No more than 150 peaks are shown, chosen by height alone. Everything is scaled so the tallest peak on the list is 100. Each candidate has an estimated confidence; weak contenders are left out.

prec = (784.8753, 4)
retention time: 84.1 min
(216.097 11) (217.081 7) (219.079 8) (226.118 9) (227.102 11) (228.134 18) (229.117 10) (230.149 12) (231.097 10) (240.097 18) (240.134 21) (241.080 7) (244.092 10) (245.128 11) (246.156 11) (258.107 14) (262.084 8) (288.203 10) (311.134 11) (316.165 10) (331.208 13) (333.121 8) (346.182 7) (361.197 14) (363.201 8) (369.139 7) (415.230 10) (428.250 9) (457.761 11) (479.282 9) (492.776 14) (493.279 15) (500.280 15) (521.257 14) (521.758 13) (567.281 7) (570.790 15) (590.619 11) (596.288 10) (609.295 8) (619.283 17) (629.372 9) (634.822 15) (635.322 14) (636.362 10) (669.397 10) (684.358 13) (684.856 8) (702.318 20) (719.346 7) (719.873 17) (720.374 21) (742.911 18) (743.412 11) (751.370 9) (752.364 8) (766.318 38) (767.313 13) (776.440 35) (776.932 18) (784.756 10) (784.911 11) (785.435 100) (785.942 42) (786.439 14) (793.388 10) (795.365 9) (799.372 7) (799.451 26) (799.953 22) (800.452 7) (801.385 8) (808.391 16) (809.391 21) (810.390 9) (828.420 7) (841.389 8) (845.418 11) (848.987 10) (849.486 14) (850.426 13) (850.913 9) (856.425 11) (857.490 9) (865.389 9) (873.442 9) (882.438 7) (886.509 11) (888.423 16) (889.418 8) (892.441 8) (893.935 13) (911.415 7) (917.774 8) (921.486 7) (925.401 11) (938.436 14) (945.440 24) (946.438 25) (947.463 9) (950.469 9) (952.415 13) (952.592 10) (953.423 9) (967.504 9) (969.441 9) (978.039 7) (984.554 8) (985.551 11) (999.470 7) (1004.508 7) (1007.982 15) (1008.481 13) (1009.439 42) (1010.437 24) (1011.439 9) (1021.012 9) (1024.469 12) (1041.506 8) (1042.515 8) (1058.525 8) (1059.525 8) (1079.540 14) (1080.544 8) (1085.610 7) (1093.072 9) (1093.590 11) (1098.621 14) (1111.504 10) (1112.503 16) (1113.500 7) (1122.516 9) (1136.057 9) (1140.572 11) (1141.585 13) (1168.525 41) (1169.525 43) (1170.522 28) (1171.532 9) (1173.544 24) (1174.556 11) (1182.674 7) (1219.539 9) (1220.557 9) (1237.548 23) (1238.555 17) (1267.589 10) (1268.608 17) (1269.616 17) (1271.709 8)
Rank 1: FSKHDQIGQVQVAM[Oxidation]NSIDLGSVM[Oxidation]EEWR, secure
Molecular formula: C134H210N38O45S2
Precursor error: -1.0 ppm
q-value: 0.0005
Neutral mass: 3135.472 Da
Order not shown by the fragments: F1-K3, H4-I7, W26-R27
Peak annotations: 333.121 [AM[Oxidation]N internal]; 361.197 [y2]; 363.201 [b3]; 521.257 [b9^2]; 521.758 [b9^2 M+1]; 567.281 [b15^3]; 570.790 [b10^2]; 596.288 [b16^3]; 619.283 [y4]; 634.822 [b11^2]; 635.322 [b11^2 M+1]; 684.358 [b12^2]; 684.856 [b12^2 M+1]; 702.318 [y5-CH4SO]; 719.346 [y12^2]; 719.873 [b13^2]; 720.374 [b13^2 M+1]; 766.318 [y5]; 793.388 [b14^2]; 801.385 [y6-CH4SO]; 856.425 [b7]; 865.389 [y6]; 888.423 [y7-CH4SO]; 893.935 [b16^2]; 945.440 [y8-CH4SO]; 946.438 [y8-CH4SO M+1]; 950.469 [b17^2]; 952.415 [y7]; 953.423 [y7 M+1]; 999.470 [b18-NH3^2]; 1007.982 [b18^2]; 1008.481 [b18^2 M+1]; 1009.439 [y8]; 1010.437 [y8 M+1]; 1011.439 [y8 M+2]; 1024.469 [b9-NH3]; 1041.506 [b9]; 1042.515 [b9 M+1]; 1058.525 [y9-CH4SO]; 1059.525 [y9-CH4SO M+1]; 1112.503 [y19^2]; 1122.516 [y9]; 1140.572 [b10]; 1141.585 [b10 M+1]; 1173.544 [y10-CH4SO]; 1174.556 [y10-CH4SO M+1]; 1219.539 [y10-H2O]; 1237.548 [y10]; 1238.555 [y10 M+1]

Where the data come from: Organisms in this study: Homo sapiens and Doryteuthis pealeii. Protein cleavage by trypsin. The fragmentation method was HCD, and the measurements were made on Orbitrap Exploris 480.